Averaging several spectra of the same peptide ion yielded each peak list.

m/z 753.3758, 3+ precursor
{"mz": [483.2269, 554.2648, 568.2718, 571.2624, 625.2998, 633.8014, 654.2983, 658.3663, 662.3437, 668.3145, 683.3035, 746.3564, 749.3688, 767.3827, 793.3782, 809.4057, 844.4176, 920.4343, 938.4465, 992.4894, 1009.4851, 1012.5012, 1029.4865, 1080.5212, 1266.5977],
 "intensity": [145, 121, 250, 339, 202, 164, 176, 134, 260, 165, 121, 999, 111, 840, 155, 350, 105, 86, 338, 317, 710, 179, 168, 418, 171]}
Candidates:
* ISPSDAPVPQWAAEFDTWLK 99%
Modifications: none | Formula: C106H152N24O31
Explained peaks: 483.2269 -> internal PQWA | 554.2648 -> internal PQWAA | 571.2624 -> b6 | 633.8014 -> y10(2+) | 662.3437 -> y5 | 668.3145 -> b7 | 683.3035 -> internal PQWAAE | 746.3564 -> y12(2+) | 749.3688 -> b8-H2O | 767.3827 -> b8 | 809.4057 -> y6 | 844.4176 -> y14(2+) | 920.4343 -> y7-H2O | 938.4465 -> y7 | 992.4894 -> b10 | 1009.4851 -> y8 | 1029.4865 -> y18(2+) | 1080.5212 -> y9 | 1266.5977 -> y10

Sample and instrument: Taxon: Zea mays. These are CID spectra.